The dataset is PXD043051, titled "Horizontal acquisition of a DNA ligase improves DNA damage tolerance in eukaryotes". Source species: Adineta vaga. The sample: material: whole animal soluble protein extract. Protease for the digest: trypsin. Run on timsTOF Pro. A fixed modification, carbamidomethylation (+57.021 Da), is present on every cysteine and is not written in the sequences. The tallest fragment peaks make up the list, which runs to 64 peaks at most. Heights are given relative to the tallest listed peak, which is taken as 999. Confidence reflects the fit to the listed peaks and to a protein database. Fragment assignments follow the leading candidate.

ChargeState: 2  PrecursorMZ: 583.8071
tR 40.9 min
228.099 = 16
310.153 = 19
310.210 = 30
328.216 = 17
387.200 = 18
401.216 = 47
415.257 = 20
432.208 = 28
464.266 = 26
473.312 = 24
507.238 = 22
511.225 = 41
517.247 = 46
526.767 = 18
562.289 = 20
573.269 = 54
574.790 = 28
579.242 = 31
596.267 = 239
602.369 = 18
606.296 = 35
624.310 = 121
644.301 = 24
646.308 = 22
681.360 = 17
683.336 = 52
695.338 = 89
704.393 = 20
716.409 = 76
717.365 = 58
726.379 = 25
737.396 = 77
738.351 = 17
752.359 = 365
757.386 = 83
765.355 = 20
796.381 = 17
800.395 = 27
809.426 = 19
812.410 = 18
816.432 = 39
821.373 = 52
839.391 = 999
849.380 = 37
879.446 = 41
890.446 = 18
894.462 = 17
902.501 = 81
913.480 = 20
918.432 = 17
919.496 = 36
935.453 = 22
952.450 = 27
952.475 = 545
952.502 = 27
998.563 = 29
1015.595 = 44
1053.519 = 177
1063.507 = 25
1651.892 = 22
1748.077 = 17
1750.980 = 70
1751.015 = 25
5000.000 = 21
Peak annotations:
| m/z | ion |
|---|---|
| 596.267 | y4 |
| 695.338 | y5 +V |
| 752.359 | y6 +G |
| 839.391 | y7 +S |
| 952.475 | y8 +I |
| 1053.519 | y9 +T |
| 415.257 | b4 |
| 579.242 | y4-17 |
| 821.373 | y7-18 |
| 935.453 | y8-17 |
| 310.210 | b3-18 |
Sequence: LTISGVYEER, confident
Mods: none | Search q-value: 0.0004 | Measured neutral mass: 1165.600 Da | Order taken from the database: Y7-R10